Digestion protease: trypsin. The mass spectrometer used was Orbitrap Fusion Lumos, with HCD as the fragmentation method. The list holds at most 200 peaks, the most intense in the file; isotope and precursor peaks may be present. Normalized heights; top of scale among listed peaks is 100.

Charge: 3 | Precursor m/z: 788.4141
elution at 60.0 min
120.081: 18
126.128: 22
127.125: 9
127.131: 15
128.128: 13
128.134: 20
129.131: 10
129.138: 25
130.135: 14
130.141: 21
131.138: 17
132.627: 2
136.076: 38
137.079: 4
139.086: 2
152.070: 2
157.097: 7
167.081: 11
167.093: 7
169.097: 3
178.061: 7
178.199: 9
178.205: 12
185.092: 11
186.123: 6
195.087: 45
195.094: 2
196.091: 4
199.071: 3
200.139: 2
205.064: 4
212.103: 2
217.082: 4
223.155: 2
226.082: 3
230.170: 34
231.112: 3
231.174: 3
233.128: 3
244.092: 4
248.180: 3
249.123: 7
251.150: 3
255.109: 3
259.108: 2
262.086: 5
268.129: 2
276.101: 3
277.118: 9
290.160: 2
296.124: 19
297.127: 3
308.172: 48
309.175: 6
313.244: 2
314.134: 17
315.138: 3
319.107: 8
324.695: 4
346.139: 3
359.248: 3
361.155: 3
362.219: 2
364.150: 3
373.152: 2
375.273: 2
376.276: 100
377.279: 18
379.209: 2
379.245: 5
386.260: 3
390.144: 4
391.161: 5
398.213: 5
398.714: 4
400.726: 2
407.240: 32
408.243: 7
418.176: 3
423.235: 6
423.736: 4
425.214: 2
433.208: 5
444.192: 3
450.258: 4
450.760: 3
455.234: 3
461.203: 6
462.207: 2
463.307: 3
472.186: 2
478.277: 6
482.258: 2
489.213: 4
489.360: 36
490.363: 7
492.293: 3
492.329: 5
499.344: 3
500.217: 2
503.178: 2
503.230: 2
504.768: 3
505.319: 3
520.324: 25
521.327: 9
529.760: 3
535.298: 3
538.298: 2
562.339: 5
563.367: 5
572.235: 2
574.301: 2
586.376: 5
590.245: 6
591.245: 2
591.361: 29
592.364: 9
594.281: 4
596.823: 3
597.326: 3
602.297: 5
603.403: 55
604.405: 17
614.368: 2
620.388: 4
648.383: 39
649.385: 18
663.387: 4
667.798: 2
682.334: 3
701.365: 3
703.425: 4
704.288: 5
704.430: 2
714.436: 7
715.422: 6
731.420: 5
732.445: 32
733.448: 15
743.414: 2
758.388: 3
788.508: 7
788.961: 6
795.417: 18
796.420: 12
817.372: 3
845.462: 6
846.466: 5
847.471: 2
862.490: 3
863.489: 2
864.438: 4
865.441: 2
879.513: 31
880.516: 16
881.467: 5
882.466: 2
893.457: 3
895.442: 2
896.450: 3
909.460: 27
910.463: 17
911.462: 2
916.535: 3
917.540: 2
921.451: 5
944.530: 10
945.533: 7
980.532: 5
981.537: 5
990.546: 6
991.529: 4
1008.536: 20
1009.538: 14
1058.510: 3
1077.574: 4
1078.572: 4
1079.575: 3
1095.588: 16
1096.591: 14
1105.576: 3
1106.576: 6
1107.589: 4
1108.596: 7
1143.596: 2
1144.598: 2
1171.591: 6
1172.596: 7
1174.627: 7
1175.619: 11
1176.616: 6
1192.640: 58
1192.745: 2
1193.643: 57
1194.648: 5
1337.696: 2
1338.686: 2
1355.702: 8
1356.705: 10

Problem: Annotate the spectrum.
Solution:
376.276	y(1)
489.360	y(2)
603.403	y(3)
732.445	y(4)
879.513	y(5)
1095.588	y(7)
1192.640	y(8)
596.823	y(8)++
195.087	b(2)
308.172	b(3)
407.240	b(4)
520.324	b(5)
591.361	b(6)
648.383	b(7)
324.695	b(7)++
795.417	b(8)
398.213	b(8)++
909.460	b(9)
455.234	b(9)++
1008.536	b(10)
504.768	b(10)++
1171.591	b(11)
359.248	y(1)-NH3
586.376	y(3)-NH3
714.436	y(4)-H2O
715.422	y(4)-NH3
862.490	y(5)-NH3
990.546	y(6)-H2O
991.529	y(6)-NH3
1077.574	y(7)-H2O
1174.627	y(8)-H2O
1175.619	y(8)-NH3
1337.696	y(9)-H2O
1338.686	y(9)-NH3
1144.598	y(18)-H2O++
290.160	b(3)-H2O
731.420	b(8)-CH4SO
845.462	b(9)-CH4SO
944.530	b(10)-CH4SO
1107.589	b(11)-CH4SO
167.093	a(2)
379.245	a(4)
492.329	a(5)
563.367	a(6)
620.388	a(7)
881.467	a(9)
980.532	a(10)
1143.596	a(11)
157.097	int(PS-CO)
167.081	int(PS-H2O)
185.092	int(PS)
199.071	int(SE-H2O)
205.064	int(GM[Oxidation])
217.082	int(SE)
223.155	int(HI-CO)
226.082	int(EN-H2O)
244.092	int(EN)
249.123	int(EF-CO)
251.150	int(HI)
259.108	int(EF-H2O)
262.086	int(M[Oxidation]N)
276.101	int(AGM[Oxidation])
277.118	int(EF)
296.124	int(PSE-H2O)
314.134	int(PSE)
319.107	int(GM[Oxidation]N)
346.139	int(SEF-H2O)
361.155	int(M[Oxidation]NV)
364.150	int(SEF)
373.152	int(FEN-H2O)
390.144	int(AGM[Oxidation]N)
391.161	int(FEN)
418.176	int(GM[Oxidation]NV)
461.203	int(PSEF)
590.245	int(PSEFE)
704.288	int(PSEFEN)
120.081	immonium F
136.076	immonium Y
230.170	intact tag
126.128	tag reporter
127.125	tag reporter
127.131	tag reporter
128.128	tag reporter
128.134	tag reporter
129.131	tag reporter
129.138	tag reporter
130.135	tag reporter
130.141	tag reporter
131.138	tag reporter
137.079	immonium Y M+1
196.091	b(2) M+1
231.174	intact tag M+1
297.127	int(PSE-H2O) M+1
309.175	b(3) M+1
315.138	int(PSE) M+1
377.279	y(1) M+1
398.714	b(8)++ M+1
408.243	b(4) M+1
462.207	int(PSEF) M+1
490.363	y(2) M+1
521.327	b(5) M+1
591.245	int(PSEFE) M+1
592.364	b(6) M+1
597.326	y(8)++ M+1
604.405	y(3) M+1
649.385	b(7) M+1
733.448	y(4) M+1
796.420	b(8) M+1
846.466	b(9)-CH4SO M+1
847.471	b(9)-CH4SO M+2
863.489	y(5)-NH3 M+1
880.516	y(5) M+1
882.466	a(9) M+1
910.463	b(9) M+1
911.462	b(9) M+2
945.533	b(10)-CH4SO M+1
981.537	a(10) M+1
1009.538	b(10) M+1
1078.572	y(7)-H2O M+1
1079.575	y(7)-H2O M+2
1096.591	y(7) M+1
1172.596	b(11) M+1
1176.616	y(8)-NH3 M+1
1193.643	y(8) M+1
1194.648	y(8) M+2

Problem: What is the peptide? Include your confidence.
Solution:
#1 GHIVLAGM[Oxidation]NVYPSEFENIK[TMT6plex], almost certain

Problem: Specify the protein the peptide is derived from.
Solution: Protein disulfide-isomerase A5 (Pdia5, Q921X9), residues 199 to 217.

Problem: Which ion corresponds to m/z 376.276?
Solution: At m/z 376.276 the ion is y(1), which denotes the last residue (K), charge 1+.

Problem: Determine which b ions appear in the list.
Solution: b2, b3, b4, b5, b6, b7, b8, b9, b10 and b11.